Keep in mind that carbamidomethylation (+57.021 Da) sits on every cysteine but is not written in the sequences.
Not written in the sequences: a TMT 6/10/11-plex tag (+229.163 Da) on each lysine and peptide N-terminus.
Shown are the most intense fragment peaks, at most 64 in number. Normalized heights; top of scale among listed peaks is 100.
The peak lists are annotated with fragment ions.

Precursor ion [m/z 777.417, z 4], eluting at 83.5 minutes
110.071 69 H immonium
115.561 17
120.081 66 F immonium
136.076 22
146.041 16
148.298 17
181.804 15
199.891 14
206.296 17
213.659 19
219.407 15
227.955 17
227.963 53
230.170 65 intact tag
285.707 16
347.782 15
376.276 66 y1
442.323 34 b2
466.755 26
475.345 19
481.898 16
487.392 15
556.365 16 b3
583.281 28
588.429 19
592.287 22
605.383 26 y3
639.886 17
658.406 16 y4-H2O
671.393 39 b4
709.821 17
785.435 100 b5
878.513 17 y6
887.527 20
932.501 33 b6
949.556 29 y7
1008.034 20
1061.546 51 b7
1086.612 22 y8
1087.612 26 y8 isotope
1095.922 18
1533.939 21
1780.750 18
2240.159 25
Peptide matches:
1. VINDNFEIVEGLM(ox)TTVHATTATQK: probable, 90%
PTMs: oxidation on M13
Molecular formula: C130[13C]8H226N32[15N]2O44S
Intensity explained: 55%
Cleavages seen: 11 of 23
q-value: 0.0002
Neutral mass: 3105.639 Da

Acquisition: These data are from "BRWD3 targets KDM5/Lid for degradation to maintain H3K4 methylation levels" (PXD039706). The origin of the sample is Drosophila melanogaster. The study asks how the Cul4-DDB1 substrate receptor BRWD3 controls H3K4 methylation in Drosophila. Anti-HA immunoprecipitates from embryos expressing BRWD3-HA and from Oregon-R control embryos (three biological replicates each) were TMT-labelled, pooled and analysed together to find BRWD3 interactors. The sample: material: embryos; time: 18-24 h after egg laying; extract: anti-HA immunoprecipitation; mixed conditions: BRWD3-HA IP and Oregon-R control IP, 3 replicates each. Protein cleavage by trypsin. Run on Orbitrap Fusion, fragmented with HCD.